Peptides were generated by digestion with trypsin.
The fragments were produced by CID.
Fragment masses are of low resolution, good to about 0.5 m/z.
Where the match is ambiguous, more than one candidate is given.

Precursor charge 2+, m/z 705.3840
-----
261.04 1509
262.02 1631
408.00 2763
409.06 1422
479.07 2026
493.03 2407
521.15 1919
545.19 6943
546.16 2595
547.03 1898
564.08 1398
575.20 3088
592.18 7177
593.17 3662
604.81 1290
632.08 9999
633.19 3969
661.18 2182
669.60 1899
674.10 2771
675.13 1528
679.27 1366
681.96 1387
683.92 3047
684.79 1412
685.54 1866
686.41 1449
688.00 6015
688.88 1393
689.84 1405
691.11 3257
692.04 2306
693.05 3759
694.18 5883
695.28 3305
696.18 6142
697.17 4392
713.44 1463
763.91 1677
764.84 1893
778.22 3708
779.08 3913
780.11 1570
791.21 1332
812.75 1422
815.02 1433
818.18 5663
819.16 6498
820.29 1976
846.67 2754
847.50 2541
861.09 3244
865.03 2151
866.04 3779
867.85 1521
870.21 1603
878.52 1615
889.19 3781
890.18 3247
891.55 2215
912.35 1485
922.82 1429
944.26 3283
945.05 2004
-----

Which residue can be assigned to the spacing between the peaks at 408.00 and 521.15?
They sit 113.15 apart, and that matches leucine or isoleucine (L/I) (residue mass 113.08).

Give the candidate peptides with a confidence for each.
IFFIAWSPSVSR
Certainty: 99%

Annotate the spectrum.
{"262.02": "y2", "545.19": "y5", "632.08": "y6", "818.18": "y7", "889.19": "y8", "575.20": "y10²⁺", "261.04": "b2", "408.00": "b3", "521.15": "b4", "592.18": "b5", "778.22": "b6", "944.26": "b8-H2O", "564.08": "a5", "696.18": "parent-H2O²⁺", "546.16": "y5+i", "593.17": "b5+i", "633.19": "y6+i"}